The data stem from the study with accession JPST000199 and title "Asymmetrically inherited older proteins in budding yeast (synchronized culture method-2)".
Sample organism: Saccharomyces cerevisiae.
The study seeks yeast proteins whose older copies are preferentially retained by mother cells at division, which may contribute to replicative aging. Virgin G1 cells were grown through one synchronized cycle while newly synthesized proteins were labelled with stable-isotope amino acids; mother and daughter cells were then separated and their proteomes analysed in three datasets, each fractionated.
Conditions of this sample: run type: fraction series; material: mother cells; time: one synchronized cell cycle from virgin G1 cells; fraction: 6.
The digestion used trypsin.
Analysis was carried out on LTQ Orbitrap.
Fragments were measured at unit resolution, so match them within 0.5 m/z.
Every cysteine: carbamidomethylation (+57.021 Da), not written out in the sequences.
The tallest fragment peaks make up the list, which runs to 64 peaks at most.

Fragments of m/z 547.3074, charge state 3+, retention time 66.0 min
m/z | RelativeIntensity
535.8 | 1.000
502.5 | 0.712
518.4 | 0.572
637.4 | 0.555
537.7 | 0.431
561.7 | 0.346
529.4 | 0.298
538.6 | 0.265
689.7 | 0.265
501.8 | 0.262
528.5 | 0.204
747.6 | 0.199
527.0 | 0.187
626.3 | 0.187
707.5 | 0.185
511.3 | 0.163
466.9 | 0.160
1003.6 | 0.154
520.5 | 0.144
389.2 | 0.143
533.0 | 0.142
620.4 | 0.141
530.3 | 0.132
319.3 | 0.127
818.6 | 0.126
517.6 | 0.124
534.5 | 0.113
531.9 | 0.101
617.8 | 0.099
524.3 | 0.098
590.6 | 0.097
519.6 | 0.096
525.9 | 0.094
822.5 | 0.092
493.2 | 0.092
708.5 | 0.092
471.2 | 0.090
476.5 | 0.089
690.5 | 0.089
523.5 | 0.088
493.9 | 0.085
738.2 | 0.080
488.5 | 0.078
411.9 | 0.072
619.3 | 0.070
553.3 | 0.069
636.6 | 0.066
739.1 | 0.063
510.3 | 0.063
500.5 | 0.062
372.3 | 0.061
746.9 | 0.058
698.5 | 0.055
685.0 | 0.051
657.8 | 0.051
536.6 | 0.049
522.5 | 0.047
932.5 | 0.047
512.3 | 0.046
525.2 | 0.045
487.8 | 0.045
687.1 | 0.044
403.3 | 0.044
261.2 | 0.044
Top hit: K[Label:13C(6)]VNELVENALEQNK[Label:13C(6)], very high
Molecular formula: C57[13C]12H118N20O25
Share of listed intensity explained: 30%
Cleavages seen: 6 of 13
Protein: Protein KRI1 (KRI1, P42846)
Organism: Saccharomyces cerevisiae
Residues the ladder does not order: K1-L5, E11-K14
Ion assignments: y5 2+ = 319.3, y7 2+ = 411.9, b8 2+ = 466.9, y8 2+ = 476.5, b9 2+ = 502.5, y4 = 524.3, y4 13C = 525.2, y9 2+ = 525.9, b5 = 590.6, y5-NH3 = 620.4, y5 = 637.4, b6 = 689.7, b6 13C = 690.5, b7 = 818.6, y7 = 822.5, b8 = 932.5, b9 = 1003.6